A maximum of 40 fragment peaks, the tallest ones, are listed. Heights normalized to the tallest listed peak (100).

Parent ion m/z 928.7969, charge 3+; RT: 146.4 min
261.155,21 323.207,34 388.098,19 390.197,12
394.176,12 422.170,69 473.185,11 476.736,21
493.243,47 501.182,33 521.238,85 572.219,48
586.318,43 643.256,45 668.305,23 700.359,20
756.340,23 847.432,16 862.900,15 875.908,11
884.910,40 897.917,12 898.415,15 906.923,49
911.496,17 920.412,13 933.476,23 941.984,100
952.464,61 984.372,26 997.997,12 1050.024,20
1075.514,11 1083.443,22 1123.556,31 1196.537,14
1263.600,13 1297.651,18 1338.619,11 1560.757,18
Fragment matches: [(261.155, "y2 +NK"), (390.197, "y3 +E"), (586.318, "y5 +PV"), (700.359, "y6 +N"), (847.432, "y7 +F"), (1075.514, "y9 +NN"), (1263.600, "y11 +TS"), (1560.757, "y14 +PSI"), (941.984, "y17 2+ +PPK"), (1050.024, "y19 2+ +SE"), (1123.556, "y20 2+ +F"), (933.476, "y17-NH3 2+"), (997.997, "y18-NH3 2+"), (422.170, "b3-NH3"), (521.238, "b4-NH3"), (668.305, "b5-NH3"), (323.207, "PPK internal")]
Candidate: QFYVFSEPPKPSITSNNFNPVENK via the M+1 peak (90%)
Chemical formula: C128H187N31O39
Precursor neutral mass: 2783.369 Da (M+1 peak)

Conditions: Sample origin: Homo sapiens. Sample conditions: material: colon mucosal biopsy (sigmoid colon); clinical group: healthy; treatment: snap frozen; time: 0 min before stabilization; method: label-free nanoLC-MS/MS, Q Exactive Plus, positive HCD. Protease: trypsin. Tandem mass spectra were obtained by HCD.